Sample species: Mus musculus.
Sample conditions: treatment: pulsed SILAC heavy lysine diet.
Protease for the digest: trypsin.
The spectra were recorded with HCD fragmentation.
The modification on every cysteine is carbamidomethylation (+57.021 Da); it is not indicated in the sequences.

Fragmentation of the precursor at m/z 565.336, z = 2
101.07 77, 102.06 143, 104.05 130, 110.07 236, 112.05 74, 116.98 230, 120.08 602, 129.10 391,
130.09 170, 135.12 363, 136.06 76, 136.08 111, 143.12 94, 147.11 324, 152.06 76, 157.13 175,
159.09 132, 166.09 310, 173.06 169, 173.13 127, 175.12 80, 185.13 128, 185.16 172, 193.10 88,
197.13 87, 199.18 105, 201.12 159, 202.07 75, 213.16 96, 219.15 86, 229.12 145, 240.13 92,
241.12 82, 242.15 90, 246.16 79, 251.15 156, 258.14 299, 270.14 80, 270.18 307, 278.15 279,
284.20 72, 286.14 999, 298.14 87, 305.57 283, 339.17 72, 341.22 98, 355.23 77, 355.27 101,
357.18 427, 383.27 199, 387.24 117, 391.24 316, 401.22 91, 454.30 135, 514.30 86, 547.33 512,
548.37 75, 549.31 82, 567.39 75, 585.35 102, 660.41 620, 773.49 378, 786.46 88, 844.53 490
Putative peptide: DGLAILGVLMK
ID confidence: firm
Molecular formula: C51H92N12O14S
Theoretical neutral mass: 1128.6577 Da
Explained intensity: 57%
Bond coverage: 8 of 10
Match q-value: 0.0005
Peptide ends: one end was not made by the enzyme
Order not fixed by the main ion series: D1-G2, G7-V8
Interpreted peaks: 104.05 is immonium M | 129.10 is y1-H2O | 130.09 is y1-NH3 | 147.11 is y1 | 157.13 is internal LA-CO | 173.06 is b2 | 185.13 is internal LA | 185.16 is internal VL-CO | 213.16 is internal VL | 242.15 is internal GLA | 258.14 is a3 | 270.18 is internal LGV | 278.15 is y2 | 284.20 is internal ILG | 286.14 is b3 | 339.17 is b4-H2O | 355.23 is internal GLAI | 357.18 is b4 | 383.27 is internal ILGV | 391.24 is y3 | 401.22 is internal GVLM | 547.33 is y5 | 660.41 is y6 | 773.49 is y7 | 844.53 is y8